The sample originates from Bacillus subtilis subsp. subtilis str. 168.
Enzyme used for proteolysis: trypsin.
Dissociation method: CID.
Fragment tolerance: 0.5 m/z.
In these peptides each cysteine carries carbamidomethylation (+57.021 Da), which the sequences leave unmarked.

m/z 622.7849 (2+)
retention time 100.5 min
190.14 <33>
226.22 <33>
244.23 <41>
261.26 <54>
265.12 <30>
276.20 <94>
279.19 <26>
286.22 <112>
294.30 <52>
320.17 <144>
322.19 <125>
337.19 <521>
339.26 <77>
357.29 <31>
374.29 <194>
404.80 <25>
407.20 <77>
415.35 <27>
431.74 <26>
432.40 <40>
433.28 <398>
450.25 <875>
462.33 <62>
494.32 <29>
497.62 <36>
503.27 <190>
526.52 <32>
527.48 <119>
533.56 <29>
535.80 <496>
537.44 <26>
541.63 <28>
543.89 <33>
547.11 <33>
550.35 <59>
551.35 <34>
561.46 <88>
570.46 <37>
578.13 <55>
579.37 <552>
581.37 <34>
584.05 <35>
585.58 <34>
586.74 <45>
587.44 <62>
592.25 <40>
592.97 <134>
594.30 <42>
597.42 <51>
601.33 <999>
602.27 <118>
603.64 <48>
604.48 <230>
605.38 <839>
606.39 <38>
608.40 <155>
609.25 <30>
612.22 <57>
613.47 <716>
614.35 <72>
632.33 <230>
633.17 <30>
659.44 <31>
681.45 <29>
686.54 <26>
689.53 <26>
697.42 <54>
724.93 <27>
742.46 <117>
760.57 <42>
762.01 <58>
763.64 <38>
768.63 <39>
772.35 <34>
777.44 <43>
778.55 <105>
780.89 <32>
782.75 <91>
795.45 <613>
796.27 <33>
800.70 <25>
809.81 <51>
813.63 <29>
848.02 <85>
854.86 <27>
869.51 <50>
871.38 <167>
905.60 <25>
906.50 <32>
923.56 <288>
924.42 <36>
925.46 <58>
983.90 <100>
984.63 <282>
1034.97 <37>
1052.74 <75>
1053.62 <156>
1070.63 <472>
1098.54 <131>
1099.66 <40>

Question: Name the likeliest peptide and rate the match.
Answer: (+43.01)-MFQYEELNK
Probability: 90%
Competing matches: none close

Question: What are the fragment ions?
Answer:
* 261.26 = y_2 +NK
* 374.29 = y_3 +L
* 503.27 = y_4 +E
* 632.33 = y_5 +E
* 795.45 = y_6 +Y
* 923.56 = y_7 +Q
* 1070.63 = y_8 +F
* 535.80 = y_8++
* 322.19 = b_2 +(+43.01)-MF
* 450.25 = b_3 +Q
* 742.46 = b_5 +YE
* 871.38 = b_6 +E
* 1098.54 = b_8 +LN
* 244.23 = y_2-NH3
* 357.29 = y_3-NH3
* 777.44 = y_6-H2O
* 905.60 = y_7-H2O
* 906.50 = y_7-NH3
* 1053.62 = y_8-NH3
* 433.28 = b_3-NH3
* 633.17 = y_5 M+1
* 796.27 = y_6 M+1
* 924.42 = y_7 M+1
* 1099.66 = b_8 M+1

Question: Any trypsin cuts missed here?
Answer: Zero.

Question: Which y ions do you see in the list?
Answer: y2, y3, y4, y5, y6, y7 and y8.

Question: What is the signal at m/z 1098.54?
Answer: The ion b_8 gives the peak at m/z 1098.54; it corresponds to the first 8 residues (MFQYEELN), charge 1+.

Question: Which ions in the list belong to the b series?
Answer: b2, b3, b5, b6 and b8.